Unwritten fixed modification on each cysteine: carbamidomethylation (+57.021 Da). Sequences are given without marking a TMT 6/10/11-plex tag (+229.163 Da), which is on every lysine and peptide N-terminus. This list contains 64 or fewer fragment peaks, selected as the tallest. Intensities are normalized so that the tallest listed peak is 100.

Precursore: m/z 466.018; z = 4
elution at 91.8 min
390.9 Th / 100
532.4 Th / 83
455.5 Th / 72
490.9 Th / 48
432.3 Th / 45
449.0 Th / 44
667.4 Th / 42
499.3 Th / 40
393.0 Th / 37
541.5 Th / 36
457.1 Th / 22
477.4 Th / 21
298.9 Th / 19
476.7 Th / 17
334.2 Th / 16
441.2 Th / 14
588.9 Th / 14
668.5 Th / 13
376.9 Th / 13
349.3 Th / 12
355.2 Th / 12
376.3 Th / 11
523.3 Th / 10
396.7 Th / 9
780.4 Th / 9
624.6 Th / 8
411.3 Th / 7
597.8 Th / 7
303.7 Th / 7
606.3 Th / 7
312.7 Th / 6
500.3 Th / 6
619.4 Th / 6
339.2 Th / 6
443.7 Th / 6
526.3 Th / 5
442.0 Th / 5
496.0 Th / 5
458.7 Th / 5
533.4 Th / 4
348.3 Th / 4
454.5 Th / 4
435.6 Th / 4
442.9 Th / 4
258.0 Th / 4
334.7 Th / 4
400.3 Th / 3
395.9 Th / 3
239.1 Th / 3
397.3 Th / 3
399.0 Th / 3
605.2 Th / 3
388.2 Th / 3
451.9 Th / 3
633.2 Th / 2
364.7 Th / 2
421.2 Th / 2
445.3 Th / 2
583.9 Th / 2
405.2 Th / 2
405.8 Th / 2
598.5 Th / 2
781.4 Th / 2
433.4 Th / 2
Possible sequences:
#1 GLVPAIEAADAM[Oxidation]TK, probability 99%
Bond coverage: 12 of 13 | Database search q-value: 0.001 | Protein: Carboxysome shell peptide (ccmK, A6YIM8) | Measured neutral mass: 1860.043 Da | Stretches of unproven order: G1-L2
Peak annotations: 298.9: b4^2, 334.2: b5^2, 376.3: y1, 390.9: b6^2, 400.3: b2, 441.2: y6^2, 455.5: b7^2, 476.7: y7^2, 477.4: y2, 490.9: b8^2, 499.3: b3, 500.3: b3+i, 526.3: b9^2, 541.5: y8^2, 583.9: b10^2, 588.9: y9-H2O^2, 597.8: y9^2, 606.3: y3-H2O, 619.4: b11^2, 667.4: b5, 668.5: b5+i, 780.4: b6, 781.4: b6+i

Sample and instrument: The sample is from Paulinella chromatophora. The sample: material: cells; channels: 10 differential centrifugation fractions plus whole cell lysate. Proteins were subjected to digestion with trypsin. Which instrument and fragmentation? Orbitrap Fusion Lumos and CID. Fragment m/z values are accurate only to about 0.5.